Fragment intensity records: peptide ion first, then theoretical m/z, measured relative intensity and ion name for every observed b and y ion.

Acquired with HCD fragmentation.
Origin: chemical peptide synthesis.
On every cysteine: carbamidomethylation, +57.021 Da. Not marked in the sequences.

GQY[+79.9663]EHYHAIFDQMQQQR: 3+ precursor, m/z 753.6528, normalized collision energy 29
175.119 [15] (y1)
186.087 [21] (b2)
303.178 [11] (y2)
429.117 [19] (b3)
431.236 [21] (y3)
467.214 [4] (y7(2+))
498.174 [44] (b7(2+))
533.693 [100] (b8(2+))
540.748 [4] (y8(2+))
558.160 [4] (b4)
559.295 [37] (y4)
590.235 [76] (b9(2+))
663.769 [21] (b10(2+))
690.335 [38] (y5)
695.219 [9] (b5)
701.338 [4] (y11(2+))
721.282 [37] (b11(2+))
782.870 [5] (y12(2+))
785.312 [26] (b12(2+))
818.394 [46] (y6)
850.832 [11] (b13(2+))
858.282 [6] (b6)
914.861 [5] (b14(2+))
915.921 [4] (y14(2+))
933.421 [63] (y7)
995.341 [10] (b7)
1037.435 [43] (y15(2+))
1066.378 [18] (b8)
1080.489 [100] (y8)
1179.462 [6] (b9)
1193.573 [19] (y9)
1264.610 [12] (y10)

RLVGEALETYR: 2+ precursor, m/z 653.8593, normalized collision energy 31
175.119 [100] (y1)
270.192 [5] (b2)
338.182 [11] (y2)
369.261 [11] (b3)
434.748 [5] (b8(2+))
439.230 [84] (y3)
485.272 [11] (b9(2+))
555.325 [37] (b5)
626.362 [26] (b6)
681.357 [11] (y5)
739.446 [32] (b7)
752.394 [37] (y6)
868.489 [84] (b8)
938.458 [26] (y8)
969.536 [37] (b9)
1037.526 [32] (y9)
1132.600 [37] (b10)
1150.610 [47] (y10)

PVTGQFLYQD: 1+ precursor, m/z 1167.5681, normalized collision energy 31
197.128 [34] (b2)
262.103 [14] (y2)
298.176 [49] (b3)
355.198 [27] (b4)
425.167 [15] (y3)
483.256 [92] (b5)
538.251 [4] (y4)
630.325 [100] (b6)
685.319 [5] (y5)
743.409 [53] (b7)
813.378 [2] (y6)
906.472 [21] (b8)
971.447 [2] (y8)
1034.531 [7] (b9)

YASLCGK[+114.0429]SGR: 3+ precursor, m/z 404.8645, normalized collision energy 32
175.119 [9] (y1)
232.140 [12] (y2)
235.108 [22] (b2)
281.159 [5] (y4(2+))
309.670 [2] (y5(2+))
319.172 [56] (y3)
322.140 [7] (b3)
389.685 [33] (y6(2+))
446.227 [10] (y7(2+))
489.743 [4] (y8(2+))
525.261 [1] (y9(2+))
561.310 [30] (y4)
618.332 [86] (y5)
778.362 [100] (y6)
891.447 [9] (y7)
978.479 [1] (y8)

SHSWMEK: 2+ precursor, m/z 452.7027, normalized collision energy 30
147.113 [50] (y1)
225.098 [100] (b2)
276.155 [17] (y2)
312.130 [17] (b3)
407.196 [23] (y3)
409.187 [41] (y6(2+))
498.210 [13] (b4)
593.275 [14] (y4)
629.250 [11] (b5)
680.307 [70] (y5)
817.366 [2] (y6)